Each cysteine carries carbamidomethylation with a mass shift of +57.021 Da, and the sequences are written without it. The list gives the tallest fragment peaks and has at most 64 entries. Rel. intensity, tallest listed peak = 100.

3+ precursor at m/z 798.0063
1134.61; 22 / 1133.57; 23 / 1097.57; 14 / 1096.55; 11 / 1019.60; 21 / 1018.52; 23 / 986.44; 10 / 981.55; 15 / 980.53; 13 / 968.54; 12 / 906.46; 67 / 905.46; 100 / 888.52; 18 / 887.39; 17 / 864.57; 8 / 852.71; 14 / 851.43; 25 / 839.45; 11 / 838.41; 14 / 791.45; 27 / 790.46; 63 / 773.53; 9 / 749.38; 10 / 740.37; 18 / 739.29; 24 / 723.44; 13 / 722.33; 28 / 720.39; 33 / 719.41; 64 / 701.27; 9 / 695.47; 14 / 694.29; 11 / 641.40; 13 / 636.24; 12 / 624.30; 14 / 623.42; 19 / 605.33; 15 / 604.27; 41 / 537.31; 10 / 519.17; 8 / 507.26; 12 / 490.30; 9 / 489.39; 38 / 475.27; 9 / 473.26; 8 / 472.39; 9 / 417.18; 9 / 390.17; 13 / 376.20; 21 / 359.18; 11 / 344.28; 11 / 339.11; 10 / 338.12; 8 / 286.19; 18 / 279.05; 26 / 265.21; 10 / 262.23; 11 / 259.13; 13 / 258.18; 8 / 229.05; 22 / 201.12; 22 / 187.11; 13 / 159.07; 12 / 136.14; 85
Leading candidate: VWTS(ph)GQVEEYDLDADDINSR
Match confidence: low
Close rivals: VWT(ph)SGQVEEYDLDADDINSR [very low]
Protein: Aquaporin-1 (AQP1, P29972)
Taxon: Homo sapiens
Measured neutral mass: 2390.997 Da
Annotation for the leading candidate: 262.23 = y2, 376.20 = y3, 489.39 = y4, 604.27 = y5, 719.41 = y6, 790.46 = y7, 905.46 = y8, 1018.52 = y9, 1133.57 = y10, 286.19 = b2, 739.29 = b6, 838.41 = b7, 1096.55 = b9, 887.39 = y8-18, 641.40 = b6-98, 722.33 = b6-17, 695.47 = b12-98^2+, 258.18 = a2, 359.18 = y3-17 or a3, 136.14 = Imm-Y, 159.07 = Imm-W, 490.30 = y4 isotope, 605.33 = y5 isotope, 720.39 = y6 isotope, 723.44 = b6-17 isotope, 791.45 = y7 isotope, 906.46 = y8 isotope

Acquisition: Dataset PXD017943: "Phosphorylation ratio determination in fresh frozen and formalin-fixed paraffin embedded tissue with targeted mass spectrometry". The sample was taken from Homo sapiens. Sample conditions: material: fresh frozen brain tissue; clinical group: glioblastoma multiforme. Instrument for these spectra: Orbitrap Fusion Lumos. The fragment scans are low resolution (about ±0.5 m/z).